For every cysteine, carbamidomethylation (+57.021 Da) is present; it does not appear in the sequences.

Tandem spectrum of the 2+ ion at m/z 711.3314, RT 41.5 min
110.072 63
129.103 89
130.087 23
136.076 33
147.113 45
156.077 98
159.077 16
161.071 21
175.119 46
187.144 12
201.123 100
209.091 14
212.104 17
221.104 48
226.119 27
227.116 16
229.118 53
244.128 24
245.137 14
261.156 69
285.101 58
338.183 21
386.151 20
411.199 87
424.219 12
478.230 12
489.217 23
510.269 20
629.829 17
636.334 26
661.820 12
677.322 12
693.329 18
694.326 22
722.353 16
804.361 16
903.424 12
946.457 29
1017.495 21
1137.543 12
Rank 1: M[Oxidation]HTINSPDVPSAH
Match probability: 98%
Elemental formula: C59H92N18O21S; Mass error: +5.4 ppm; Intensity explained: 34%
Peaks accounted for: 110.072: imm H; 156.077: y1; 221.104: b2-CH4SO; 227.116: y2; 285.101: b2; 386.151: b3; 411.199: y4; 510.269: y5; 722.353: y7; 1137.543: y11

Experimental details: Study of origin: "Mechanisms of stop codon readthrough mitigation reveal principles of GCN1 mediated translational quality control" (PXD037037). Species in the dataset: Caenorhabditis elegans and Homo sapiens. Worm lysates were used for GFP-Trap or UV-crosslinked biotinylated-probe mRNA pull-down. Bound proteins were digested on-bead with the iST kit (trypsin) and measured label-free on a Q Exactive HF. Digestion enzyme: trypsin. The instrument in this experiment was Q Exactive HF; ions were fragmented by HCD.